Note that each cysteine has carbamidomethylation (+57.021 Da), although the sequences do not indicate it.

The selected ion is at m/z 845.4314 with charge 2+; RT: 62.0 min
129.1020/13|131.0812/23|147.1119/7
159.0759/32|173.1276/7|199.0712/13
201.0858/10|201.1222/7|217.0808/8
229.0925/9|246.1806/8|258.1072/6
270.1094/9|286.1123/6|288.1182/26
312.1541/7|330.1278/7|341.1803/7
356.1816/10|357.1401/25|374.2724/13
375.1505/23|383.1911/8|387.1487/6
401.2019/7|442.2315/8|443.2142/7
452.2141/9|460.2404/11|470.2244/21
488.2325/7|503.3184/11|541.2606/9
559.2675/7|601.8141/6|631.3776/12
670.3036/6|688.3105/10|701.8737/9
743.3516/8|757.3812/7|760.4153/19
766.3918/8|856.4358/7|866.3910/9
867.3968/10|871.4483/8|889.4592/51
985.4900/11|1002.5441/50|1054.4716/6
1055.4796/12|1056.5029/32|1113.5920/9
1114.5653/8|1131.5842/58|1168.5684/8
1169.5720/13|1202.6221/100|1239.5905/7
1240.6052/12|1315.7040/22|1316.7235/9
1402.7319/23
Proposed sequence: SAESLAEIEEQEKVK
How sure: confident
Calculated mass: 1688.8469 Da | Precursor error: +0.8 ppm | Residues whose order the peaks leave open: S1-A2
Fragment ions:
129.1020	y1-H2O
131.0812	a2
147.1119	y1
159.0759	b2
173.1276	int(SL-CO)
199.0712	int(ES-H2O)
201.0858	int(AE)
201.1222	int(SL)
217.0808	int(ES)
246.1806	y2
258.1072	int(EQ)
270.1094	b3-H2O
288.1182	b3
357.1401	b4-H2O
374.2724	y3
375.1505	b4
387.1487	int(EEQ)
401.2019	int(AESL)
443.2142	int(AEIE)
460.2404	a5
470.2244	b5-H2O
488.2325	b5
503.3184	y4
541.2606	b6-H2O
559.2675	b6
601.8141	y10^2
631.3776	y5
670.3036	b7-H2O
688.3105	b7
701.8737	y12^2
757.3812	y13-H2O^2
760.4153	y6
766.3918	y13^2
871.4483	y7-H2O
889.4592	y7
1002.5441	y8
1114.5653	y9-NH3
1131.5842	y9
1202.6221	y10
1315.7040	y11
1402.7319	y12

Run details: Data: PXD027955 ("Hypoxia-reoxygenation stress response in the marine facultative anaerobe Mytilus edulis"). Source organism: Mytilus edulis. Sample details: material: digestive gland mitochondria; extract: phosphoprotein enrichment; treatment: normoxic control. The peptides result from digestion with trypsin. Source instrument: Q Exactive.